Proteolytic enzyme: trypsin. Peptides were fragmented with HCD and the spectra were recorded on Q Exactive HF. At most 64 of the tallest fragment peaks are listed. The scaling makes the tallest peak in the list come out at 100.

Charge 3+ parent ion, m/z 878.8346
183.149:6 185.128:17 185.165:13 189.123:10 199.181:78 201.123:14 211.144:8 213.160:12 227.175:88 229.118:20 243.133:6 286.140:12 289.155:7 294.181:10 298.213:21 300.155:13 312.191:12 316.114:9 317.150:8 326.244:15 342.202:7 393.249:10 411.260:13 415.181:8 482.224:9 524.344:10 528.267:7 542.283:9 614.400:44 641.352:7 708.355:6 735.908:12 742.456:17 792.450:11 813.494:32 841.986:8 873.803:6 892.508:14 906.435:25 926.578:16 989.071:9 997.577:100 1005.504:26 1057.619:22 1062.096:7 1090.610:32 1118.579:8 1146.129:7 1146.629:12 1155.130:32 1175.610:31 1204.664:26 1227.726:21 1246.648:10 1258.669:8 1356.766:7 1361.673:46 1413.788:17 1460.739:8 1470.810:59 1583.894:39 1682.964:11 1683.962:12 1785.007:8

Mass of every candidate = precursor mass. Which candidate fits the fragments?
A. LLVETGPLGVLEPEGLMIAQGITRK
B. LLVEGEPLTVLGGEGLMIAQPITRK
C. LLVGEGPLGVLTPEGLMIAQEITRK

B. Matching b and y ions: 6 for A, 23 for B and 5 for C.

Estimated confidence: 99%
Peaks accounted for:
- 183.149: int(PL-CO)
- 185.128: int(IA)
- 185.165: int(LV-CO)
- 199.181: a2
- 201.123: int(TV)
- 211.144: int(PL)
- 213.160: int(LV)
- 227.175: b2
- 229.118: int(VE)
- 286.140: int(VEG)
- 294.181: int(PLT-H2O)
- 300.155: int(EGL)
- 312.191: int(PLT)
- 316.114: int(EGE)
- 326.244: b3
- 342.202: int(LVE)
- 411.260: int(PLTV)
- 415.181: int(VEGE)
- 524.344: int(PLTVL)
- 614.400: y5
- 641.352: b6
- 735.908: y14^2
- 742.456: y6
- 792.450: y15^2
- 813.494: y7
- 841.986: y16^2
- 892.508: y17^2
- 926.578: y8
- 989.071: y19-NH3^2
- 997.577: y19^2
- 1057.619: y9
- 1062.096: y20^2
- 1090.610: y21^2
- 1146.129: y22-H2O^2
- 1146.629: y22-H2O^2 isotope
- 1155.130: y22^2
- 1204.664: y23^2
- 1227.726: y11
- 1356.766: y12
- 1413.788: y13
- 1470.810: y14
- 1583.894: y15
- 1682.964: y16
- 1683.962: y16 isotope